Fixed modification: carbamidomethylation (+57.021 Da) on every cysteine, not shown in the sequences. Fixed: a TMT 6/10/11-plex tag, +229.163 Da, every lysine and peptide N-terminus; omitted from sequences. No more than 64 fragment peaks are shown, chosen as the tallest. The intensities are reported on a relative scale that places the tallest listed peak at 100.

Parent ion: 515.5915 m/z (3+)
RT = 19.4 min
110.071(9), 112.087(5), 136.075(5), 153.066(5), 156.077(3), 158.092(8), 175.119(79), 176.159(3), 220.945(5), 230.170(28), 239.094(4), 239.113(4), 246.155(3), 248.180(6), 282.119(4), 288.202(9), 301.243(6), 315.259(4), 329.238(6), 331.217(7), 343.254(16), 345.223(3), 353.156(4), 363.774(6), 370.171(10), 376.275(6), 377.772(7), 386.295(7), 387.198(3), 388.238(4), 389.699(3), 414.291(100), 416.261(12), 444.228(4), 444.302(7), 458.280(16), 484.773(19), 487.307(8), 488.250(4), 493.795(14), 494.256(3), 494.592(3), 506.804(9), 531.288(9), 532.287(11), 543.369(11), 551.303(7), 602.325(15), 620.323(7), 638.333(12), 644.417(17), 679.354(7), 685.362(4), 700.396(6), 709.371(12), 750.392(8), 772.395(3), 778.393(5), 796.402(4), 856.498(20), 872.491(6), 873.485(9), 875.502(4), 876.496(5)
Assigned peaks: 112.087 imm(R-NH3), 136.075 imm(Y), 158.092 y1-NH3, 175.119 y1, 230.170 whole tag, 246.155 y2, 345.223 y3, 388.238 b2, 416.261 y4, 494.256 p-CH4SO^3, 494.592 p-CH4SO^3 M+1, 531.288 y5, 551.303 b3, 602.325 y6, 620.323 b4-H2O, 638.333 b4, 685.362 y7-CH4SO, 709.371 b5, 772.395 y8-CH4SO, 778.393 b6-H2O, 796.402 b6
Likeliest peptide: ASYSASM[Oxidation]ADAVAR 0.99
Elemental formula: C61[13C]4H106N17[15N]O23S
Theoretical neutral mass: 1543.7503 Da
Source protein: Glycine betaine/L-proline ABC transporter substrate-binding protein ProX (proX, A0A6P1ZF96)
Neutral mass: 1543.753 Da

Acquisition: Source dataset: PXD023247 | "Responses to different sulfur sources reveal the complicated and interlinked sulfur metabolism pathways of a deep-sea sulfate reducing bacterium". Origin (species): Oceanidesulfovibrio marinus. The sample: run type: fraction series; strain: CS1; material: cells. Protease: trypsin. Recorded with HCD fragmentation (instrument: Q Exactive Plus).